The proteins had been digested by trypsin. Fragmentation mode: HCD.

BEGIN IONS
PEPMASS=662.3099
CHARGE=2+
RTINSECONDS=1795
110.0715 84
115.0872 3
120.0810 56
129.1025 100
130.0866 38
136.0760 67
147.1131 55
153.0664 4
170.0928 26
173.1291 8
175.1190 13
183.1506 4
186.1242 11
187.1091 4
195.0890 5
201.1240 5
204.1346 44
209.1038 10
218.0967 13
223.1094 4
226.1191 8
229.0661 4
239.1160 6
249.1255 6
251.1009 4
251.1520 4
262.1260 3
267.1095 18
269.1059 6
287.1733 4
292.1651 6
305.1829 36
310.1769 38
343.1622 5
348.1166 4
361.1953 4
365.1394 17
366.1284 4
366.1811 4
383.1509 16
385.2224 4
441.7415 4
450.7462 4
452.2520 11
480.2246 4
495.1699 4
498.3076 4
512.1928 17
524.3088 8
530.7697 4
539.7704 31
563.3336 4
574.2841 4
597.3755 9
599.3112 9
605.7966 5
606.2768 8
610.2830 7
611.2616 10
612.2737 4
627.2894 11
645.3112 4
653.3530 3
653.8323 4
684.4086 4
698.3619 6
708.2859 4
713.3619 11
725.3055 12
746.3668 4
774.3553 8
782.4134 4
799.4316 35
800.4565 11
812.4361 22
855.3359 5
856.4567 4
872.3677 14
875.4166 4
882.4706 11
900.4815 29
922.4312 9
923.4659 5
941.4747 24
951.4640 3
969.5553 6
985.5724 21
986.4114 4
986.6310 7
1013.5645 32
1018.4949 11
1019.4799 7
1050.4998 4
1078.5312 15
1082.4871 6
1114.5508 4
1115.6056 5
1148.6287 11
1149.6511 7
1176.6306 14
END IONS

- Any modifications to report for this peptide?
  No, there is none to report.

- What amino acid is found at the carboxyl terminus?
  Lysine (K)

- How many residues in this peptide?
  It contains 11 residues.

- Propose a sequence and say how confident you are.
  NMHEVNFFTGK
P(correct): 0.99

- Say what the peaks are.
  129.1025: y_1-18
110.0715: imm. H
120.0810: imm. F
147.1131: y_1
204.1346: y_2
130.0866: y_1-17
305.1829: y_3
539.7704: y_9^2
941.4747: y_8
812.4361: y_7
267.1095: internal HE
365.1394: b_3-18
512.1928: b_4
383.1509: b_3
1078.5312: y_9
872.3677: b_7
218.0967: a_2
725.3055: b_6
713.3619: y_6
452.2520: y_4
186.1242: y_2-18
611.2616: b_5
249.1255: internal FT
269.1059: internal MH
239.1160: internal HE-28
343.1622: internal EVN
923.4659: y_8-18
480.2246: internal HEVN
287.1733: y_3-18
229.0661: b_2-17
530.7697: y_9-18^2
187.1091: y_2-17
495.1699: b_4-17

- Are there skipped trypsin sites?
  Count: 0.